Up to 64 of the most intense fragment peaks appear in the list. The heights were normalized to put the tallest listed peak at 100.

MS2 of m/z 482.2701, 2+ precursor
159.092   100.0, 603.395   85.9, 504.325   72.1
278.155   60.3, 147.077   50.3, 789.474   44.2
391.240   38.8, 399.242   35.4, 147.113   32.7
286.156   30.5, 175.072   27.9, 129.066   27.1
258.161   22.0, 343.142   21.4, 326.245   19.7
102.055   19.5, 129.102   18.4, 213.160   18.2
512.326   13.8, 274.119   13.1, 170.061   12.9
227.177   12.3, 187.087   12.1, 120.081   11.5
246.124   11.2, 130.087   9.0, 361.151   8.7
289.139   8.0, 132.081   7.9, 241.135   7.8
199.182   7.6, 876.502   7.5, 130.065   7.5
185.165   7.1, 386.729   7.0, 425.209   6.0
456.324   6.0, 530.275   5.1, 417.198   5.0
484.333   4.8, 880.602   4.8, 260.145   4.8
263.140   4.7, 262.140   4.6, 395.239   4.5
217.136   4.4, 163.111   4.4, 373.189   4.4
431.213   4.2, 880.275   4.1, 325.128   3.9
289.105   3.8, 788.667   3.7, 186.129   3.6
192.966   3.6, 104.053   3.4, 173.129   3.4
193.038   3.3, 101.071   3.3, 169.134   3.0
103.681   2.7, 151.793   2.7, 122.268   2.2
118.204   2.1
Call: SSWVLLMK - confident, 99%
Mods: none | Error: -0.3 ppm | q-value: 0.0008 | Species: Homo sapiens | Peptide ends: one end was not made by the enzyme | Residues the ladder does not order: none
Fragment assignments:
imm(M) 104.053
y1-18 129.102
y1-17 130.087
a2 147.077
y1 147.113
imm(W) 159.092
b2 175.072
internal VL-28 185.165
internal LL-28 199.182
internal VL 213.160
internal LL 227.177
internal SW-28 246.124
internal WV-28 258.161
y2-18 260.145
internal SW 274.119
y2 278.155
internal WV 286.156
internal VLL 326.245
b3-18 343.142
b3 361.151
internal SWV 373.189
y6-17^2+ 386.729
y3 391.240
y6^2+ 395.239
internal WVL 399.242
y4 504.325
internal WVLL 512.326
y5 603.395
y6 789.474
y7 876.502

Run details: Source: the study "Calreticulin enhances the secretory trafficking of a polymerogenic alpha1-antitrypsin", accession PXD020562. Sample origin: Homo sapiens. Recorded for this sample: strain: Huh7.5; material: hepatoma cells; treatment: transfected with eYFP-ATZ; extract: GFP-Trap pull-down of eYFP-ATZ. Proteolysis: trypsin. Fragmentation by HCD.